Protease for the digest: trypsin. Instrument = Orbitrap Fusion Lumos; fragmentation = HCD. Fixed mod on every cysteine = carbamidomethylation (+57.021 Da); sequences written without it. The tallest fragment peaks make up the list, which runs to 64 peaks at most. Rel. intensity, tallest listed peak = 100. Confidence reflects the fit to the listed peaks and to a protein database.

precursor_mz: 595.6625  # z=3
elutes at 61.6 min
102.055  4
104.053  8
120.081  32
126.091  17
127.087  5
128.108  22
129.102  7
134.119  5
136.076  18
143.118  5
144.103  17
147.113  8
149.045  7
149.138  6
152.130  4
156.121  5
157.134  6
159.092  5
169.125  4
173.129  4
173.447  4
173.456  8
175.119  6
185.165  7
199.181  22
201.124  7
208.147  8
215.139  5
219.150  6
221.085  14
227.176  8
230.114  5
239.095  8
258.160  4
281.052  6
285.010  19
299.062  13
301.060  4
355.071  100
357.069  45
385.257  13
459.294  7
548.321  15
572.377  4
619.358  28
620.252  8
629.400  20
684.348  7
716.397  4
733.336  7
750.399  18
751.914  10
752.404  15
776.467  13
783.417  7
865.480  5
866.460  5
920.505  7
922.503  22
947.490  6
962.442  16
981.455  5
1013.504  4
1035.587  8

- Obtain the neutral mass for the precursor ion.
  The expression (m/z − 1.00728) × 3 evaluates to 1783.966 Da.

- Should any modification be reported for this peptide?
  None.

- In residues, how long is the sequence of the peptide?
  A total of 16 residues.

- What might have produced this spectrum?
  ITGHTELIGLMAYPIR - very high

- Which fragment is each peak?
  m/z 102.055: imm(E)
m/z 104.053: imm(M)
m/z 136.076: imm(Y)
m/z 175.119: y1
m/z 215.139: b2
m/z 385.257: y3
m/z 548.321: y4
m/z 619.358: y5
m/z 750.399: y6
m/z 865.480: b8
m/z 920.505: y8
m/z 922.503: b9
m/z 1035.587: b10

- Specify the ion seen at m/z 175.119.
  m/z 175.119 represents y1, namely the last residue (R), charge 1+.